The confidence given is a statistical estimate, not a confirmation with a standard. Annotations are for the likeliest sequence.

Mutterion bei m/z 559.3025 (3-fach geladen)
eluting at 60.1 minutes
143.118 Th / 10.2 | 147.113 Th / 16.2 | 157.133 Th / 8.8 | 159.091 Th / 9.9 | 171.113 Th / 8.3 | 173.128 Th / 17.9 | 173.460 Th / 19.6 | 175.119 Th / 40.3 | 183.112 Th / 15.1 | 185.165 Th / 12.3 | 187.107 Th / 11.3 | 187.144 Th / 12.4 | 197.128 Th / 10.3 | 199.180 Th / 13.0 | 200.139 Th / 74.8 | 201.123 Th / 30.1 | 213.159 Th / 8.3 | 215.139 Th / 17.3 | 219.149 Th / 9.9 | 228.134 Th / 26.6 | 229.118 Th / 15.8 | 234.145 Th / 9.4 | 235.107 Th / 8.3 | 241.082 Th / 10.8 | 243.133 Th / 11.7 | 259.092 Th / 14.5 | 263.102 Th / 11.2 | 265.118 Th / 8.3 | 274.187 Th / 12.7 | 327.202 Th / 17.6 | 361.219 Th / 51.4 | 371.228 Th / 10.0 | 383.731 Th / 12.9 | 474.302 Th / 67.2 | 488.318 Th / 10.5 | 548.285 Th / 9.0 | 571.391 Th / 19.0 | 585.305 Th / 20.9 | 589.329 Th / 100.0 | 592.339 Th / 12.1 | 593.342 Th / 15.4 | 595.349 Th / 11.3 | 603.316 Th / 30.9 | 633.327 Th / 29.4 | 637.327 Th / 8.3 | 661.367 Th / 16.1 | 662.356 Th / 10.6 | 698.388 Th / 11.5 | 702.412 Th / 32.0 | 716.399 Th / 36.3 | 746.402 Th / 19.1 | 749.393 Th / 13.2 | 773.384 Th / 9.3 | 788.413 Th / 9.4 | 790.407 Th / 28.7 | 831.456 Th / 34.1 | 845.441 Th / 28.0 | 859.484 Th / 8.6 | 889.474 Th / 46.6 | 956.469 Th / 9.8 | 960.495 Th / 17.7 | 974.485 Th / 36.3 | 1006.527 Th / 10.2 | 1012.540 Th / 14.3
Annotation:
173.128 int(LS-CO)
175.119 y1
183.112 int(LS-H2O)
187.107 int(SV)
187.144 int(TI-CO)
197.128 int(TI-H2O)
201.123 int(LS)
215.139 int(TI)
229.118 int(LD)
241.082 int(EE-H2O)
243.133 int(LE)
259.092 int(EE)
274.187 y2
361.219 y3
371.228 b3
474.302 y4
585.305 b5-H2O
589.329 y5
603.316 b5
698.388 b6-H2O
702.412 y6
716.399 b6
831.456 y7
845.441 b7
956.469 b8-H2O
960.495 y8
974.485 b8
Hits: {"KLEMTIEELDLSVR": 0.99}
Modified residues: none
Elemental formula: C72H126N18O25S
Explained intensity: 55%
Backbone bonds with an ion: 10 of 13
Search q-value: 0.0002
Precursor neutral mass: 1674.886 Da

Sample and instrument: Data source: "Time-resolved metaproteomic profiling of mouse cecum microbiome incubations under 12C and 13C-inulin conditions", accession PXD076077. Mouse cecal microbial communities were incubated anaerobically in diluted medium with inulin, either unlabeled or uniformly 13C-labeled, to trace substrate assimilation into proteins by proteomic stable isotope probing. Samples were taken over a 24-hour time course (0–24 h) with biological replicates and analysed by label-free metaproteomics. Digest: trypsin. Instrument: Orbitrap Fusion; fragmentation: HCD.